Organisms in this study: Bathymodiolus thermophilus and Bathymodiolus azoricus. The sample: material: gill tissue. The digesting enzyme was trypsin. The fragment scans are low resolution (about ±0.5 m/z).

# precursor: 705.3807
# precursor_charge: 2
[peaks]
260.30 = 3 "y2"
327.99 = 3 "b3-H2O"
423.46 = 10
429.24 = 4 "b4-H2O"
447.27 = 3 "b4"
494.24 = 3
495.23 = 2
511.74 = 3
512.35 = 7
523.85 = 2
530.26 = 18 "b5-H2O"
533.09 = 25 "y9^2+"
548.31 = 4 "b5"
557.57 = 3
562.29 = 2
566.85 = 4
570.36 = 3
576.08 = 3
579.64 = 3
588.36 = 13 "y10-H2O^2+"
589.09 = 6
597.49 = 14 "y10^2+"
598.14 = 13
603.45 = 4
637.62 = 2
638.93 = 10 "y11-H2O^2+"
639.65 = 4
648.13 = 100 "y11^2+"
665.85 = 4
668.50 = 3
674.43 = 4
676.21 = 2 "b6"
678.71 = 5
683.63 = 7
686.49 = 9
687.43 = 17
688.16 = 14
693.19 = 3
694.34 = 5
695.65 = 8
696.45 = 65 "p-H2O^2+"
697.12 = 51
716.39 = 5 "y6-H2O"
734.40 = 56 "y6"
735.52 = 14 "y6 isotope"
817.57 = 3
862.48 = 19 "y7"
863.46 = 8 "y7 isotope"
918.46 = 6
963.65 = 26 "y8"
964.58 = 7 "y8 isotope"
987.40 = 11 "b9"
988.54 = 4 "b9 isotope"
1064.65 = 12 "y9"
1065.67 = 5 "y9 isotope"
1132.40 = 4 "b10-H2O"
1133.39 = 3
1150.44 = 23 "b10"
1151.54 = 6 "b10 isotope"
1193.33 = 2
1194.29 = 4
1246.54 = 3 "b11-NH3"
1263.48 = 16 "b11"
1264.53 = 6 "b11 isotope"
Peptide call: DTETTKPTIYIK
Chance of being right: 99%
Competing matches: none close
Calculated monoisotopic mass: 1408.7450 Da | Mass error: +1.3 ppm | Explained intensity: 69% | Precursor neutral mass: 1408.747 Da | Order not fixed by the main ion series: P7-I9